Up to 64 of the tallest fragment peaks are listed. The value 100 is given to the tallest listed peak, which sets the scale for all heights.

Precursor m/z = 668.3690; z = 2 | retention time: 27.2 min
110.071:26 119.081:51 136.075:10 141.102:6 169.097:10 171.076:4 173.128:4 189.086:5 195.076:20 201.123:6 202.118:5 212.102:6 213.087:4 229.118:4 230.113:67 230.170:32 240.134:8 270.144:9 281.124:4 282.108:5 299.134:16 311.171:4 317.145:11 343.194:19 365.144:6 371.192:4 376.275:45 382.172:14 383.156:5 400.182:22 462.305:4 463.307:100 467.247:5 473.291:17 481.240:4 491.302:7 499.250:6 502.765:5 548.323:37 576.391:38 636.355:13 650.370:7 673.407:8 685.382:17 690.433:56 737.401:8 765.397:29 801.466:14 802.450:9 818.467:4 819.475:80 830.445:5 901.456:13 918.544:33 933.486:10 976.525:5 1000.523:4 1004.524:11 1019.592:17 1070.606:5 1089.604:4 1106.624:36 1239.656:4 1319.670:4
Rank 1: TQSTVENLSK[+229.1629]
Posterior probability: 0.99
Next best: -
Mods: a TMT 6/10/11-plex tag on K10
Formula: C53[13C]4H99N14[15N]O21
Explained intensity: 60%
Bonds covered: 8 of 9
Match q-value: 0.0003
Residues the ladder does not order: T1-Q2
What each peak is: internal-ST-H2O at 171.076, internal-TV-CO at 173.128, internal-ST at 189.086, internal-TV at 201.123, a2 at 202.118, b2-H2O at 212.102, b2-NH3 at 213.087, internal-VE at 229.118, b2 at 230.113, whole tag at 230.170, b3-H2O at 299.134, b3 at 317.145, y1 at 376.275, b4-H2O at 400.182, y2 at 463.307, b5-H2O at 499.250, y3 at 576.391, y4-NH3 at 673.407, y4 at 690.433, y5-H2O at 801.466, y5-NH3 at 802.450, y5 at 819.475, y6 at 918.544, y7 at 1019.592, y8-NH3 at 1089.604, y8 at 1106.624

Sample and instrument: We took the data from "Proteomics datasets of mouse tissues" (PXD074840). Sample species: Mus musculus. Recorded for this sample: strain: C57BL/6N; sex: male and female mixed in TMT set. Protease used: trypsin. Spectra were recorded on Orbitrap Exploris 240 using HCD fragmentation.